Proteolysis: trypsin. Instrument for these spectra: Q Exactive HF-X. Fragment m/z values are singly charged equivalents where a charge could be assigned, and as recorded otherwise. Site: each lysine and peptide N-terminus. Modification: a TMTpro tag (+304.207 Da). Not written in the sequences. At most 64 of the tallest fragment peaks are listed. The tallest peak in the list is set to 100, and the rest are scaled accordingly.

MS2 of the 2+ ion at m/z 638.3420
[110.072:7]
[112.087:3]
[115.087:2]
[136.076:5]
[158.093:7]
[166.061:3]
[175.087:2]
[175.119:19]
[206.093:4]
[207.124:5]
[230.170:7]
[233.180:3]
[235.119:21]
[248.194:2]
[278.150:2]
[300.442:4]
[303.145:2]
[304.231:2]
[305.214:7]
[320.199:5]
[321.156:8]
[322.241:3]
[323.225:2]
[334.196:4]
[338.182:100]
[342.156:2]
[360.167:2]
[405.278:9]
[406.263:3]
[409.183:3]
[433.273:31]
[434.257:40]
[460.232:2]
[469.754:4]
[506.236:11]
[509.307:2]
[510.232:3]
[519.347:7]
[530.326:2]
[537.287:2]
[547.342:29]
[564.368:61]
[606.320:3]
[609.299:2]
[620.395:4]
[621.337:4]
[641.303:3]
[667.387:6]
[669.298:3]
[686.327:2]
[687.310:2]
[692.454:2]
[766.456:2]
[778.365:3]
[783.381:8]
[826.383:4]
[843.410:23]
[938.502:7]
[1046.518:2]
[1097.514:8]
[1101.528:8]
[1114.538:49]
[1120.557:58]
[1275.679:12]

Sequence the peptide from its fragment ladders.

From precursor m/z 638.3420 and charge 2+, the neutral mass comes to 1274.669 Da.

y ions: C-terminus first, starting mass water plus a proton (19.018):
y1 175.119: +156.101 = R
y2 338.182: +163.063 = Y
y4 510.232: +172.050 = a gap that may be D + G (this step gives no order)
y5 609.299: +99.067 = V
y7 843.410: +234.111 = a gap that may be A + Y, or F + S, or H + P (this step gives no order)
Final y -> MH+: 432.27 = Q with the terminal +304.21

b ladder (N-terminus first), start = proton (1.007):
b1 433.273: +432.266 = Q with the terminal +304.21
b2 530.326: +97.053 = P
b3 667.387: +137.061 = H
b4 766.456: +99.069 = V
b6 938.502: +172.046 = a gap that may be D + G (this step gives no order)
Mass difference, last b ion to MH+ minus H2O: 319.16 = a gap that may be R + Y (this step gives no order)

Reading, N- to C-terminus: QPHV<172.046>YR (unresolved stretches are given as masses).

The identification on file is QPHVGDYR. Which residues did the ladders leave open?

Gap 172.046 -> GD (172.048)
Whole peptide: calculated 1274.669 Da, measured 1274.669.

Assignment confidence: confident
Peak labels: 338.182 = y2+, 433.273 = b1+, 843.410 = y7+, 175.119 = y1+, 1275.679 = precursor+, 506.236 = internal PHVGD, 405.278 = a1+, 321.156 = y2-NH3+, 938.502 = b6+, 110.072 = imm H, 305.214 = intact tag, 158.093 = y1-NH3+, 667.387 = b3+, 136.076 = imm Y, 469.754 = b6++, 826.383 = y7-NH3+, 409.183 = internal HVGD, 510.232 = y4+, 112.087 = imm R-NH3, 669.298 = internal PHVGDY, 766.456 = b4+, 609.299 = y5+, 530.326 = b2+